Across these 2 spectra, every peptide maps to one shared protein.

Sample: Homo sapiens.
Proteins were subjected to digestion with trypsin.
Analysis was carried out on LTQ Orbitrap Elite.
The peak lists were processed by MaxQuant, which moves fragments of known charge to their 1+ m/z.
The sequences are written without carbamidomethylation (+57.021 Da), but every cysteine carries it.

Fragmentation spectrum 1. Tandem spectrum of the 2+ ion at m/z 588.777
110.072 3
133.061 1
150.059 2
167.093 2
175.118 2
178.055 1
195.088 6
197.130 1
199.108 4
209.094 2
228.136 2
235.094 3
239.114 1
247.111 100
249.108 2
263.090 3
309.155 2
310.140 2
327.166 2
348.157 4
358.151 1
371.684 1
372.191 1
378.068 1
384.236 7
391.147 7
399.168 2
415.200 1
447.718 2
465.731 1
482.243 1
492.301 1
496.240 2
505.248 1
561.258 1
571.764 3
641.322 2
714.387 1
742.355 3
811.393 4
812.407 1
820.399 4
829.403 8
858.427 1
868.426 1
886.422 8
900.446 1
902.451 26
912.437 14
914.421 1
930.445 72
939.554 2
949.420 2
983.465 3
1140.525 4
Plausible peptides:
#1 VQRPCTSTPM 99%
Peaks accounted for:
m/z 247.11: y2
m/z 930.45: b8
m/z 902.45: a8
m/z 912.44: b8-18
m/z 829.40: b7
m/z 384.24: b3
m/z 199.11: int(TP)
m/z 348.16: y3
m/z 811.39: b7-18
m/z 742.36: b6
m/z 228.14: b2
m/z 949.42: y8
m/z 150.06: y1
m/z 641.32: b5
m/z 505.25: b9-18^2
m/z 415.20: b7^2
m/z 465.73: b8^2
m/z 371.68: b6^2

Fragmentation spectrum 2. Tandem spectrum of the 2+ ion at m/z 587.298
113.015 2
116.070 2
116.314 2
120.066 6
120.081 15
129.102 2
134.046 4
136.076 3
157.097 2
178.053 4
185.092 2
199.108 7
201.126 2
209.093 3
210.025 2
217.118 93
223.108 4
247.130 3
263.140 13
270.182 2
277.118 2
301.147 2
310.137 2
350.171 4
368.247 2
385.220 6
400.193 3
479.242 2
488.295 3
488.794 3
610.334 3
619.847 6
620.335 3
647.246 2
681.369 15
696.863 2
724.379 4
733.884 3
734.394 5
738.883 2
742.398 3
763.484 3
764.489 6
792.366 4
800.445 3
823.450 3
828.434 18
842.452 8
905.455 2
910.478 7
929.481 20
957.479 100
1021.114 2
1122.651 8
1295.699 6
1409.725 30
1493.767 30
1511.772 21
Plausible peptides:
#1 DIRPGAAFEPT 99%
Peaks accounted for:
m/z 957.48: b9
m/z 217.12: y2
m/z 929.48: a9
m/z 828.43: b8
m/z 681.37: b7
m/z 120.08: imm(F)
m/z 199.11: y2-18
m/z 120.07: y1
m/z 385.22: b3
m/z 800.45: a8
m/z 610.33: b6
m/z 479.24: b9^2
m/z 201.13: a2
m/z 277.12: int(FE)

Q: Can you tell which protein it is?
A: Ubiquitin carboxyl-terminal hydrolase 10 (USP10, Q14694).

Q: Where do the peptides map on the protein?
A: VQRPCTSTPM (452-461), DIRPGAAFEPT (492-502).

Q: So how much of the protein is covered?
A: 21 of 798 residues, which is 3%.